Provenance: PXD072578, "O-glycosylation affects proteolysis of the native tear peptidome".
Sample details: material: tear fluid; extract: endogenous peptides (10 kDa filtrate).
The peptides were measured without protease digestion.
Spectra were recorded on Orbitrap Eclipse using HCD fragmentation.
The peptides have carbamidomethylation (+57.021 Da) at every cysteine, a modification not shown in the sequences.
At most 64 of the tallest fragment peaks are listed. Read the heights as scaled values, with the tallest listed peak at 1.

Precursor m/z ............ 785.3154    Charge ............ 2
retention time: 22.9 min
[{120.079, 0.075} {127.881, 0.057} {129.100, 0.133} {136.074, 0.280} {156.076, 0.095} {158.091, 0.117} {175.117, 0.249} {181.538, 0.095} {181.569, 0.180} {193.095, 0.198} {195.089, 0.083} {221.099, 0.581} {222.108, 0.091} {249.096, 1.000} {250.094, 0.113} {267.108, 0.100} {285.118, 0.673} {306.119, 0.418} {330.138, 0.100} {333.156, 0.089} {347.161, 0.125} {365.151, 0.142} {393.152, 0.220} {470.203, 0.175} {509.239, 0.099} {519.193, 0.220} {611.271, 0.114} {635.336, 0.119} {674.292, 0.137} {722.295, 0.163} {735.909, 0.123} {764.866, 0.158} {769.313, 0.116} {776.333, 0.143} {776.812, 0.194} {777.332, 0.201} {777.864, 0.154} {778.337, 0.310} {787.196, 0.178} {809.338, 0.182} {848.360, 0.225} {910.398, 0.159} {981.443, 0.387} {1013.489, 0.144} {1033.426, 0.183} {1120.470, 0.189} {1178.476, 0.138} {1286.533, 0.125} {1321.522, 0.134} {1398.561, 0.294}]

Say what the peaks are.
120.079,immonium F
195.089,internal-HG
221.099,a2
249.096,b2
267.108,y2-H2O
285.118,y2
306.119,b3
333.156,internal-FGQ
393.152,b4
470.203,y4
519.193,b6-H2O
674.292,y6
722.295,b8
776.812,precursor-NH3^2+
848.360,y8
1033.426,y10
1120.470,y11
1321.522,y14

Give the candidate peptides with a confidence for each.
(pyro)-QHGSGSGQSSGFGQHE
ID confidence: 99%
Close rivals: none

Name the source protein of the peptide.
Filaggrin-2 (FLG2, Q5D862), residues 595 to 610.

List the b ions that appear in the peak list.
b2, b3, b4 and b8.

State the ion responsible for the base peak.
Ion b2 is the peak at m/z 249.096: the first 2 residues (QH), charge 1+.

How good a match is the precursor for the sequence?
Error -4.9 ppm vs. calculated m/z 785.3193.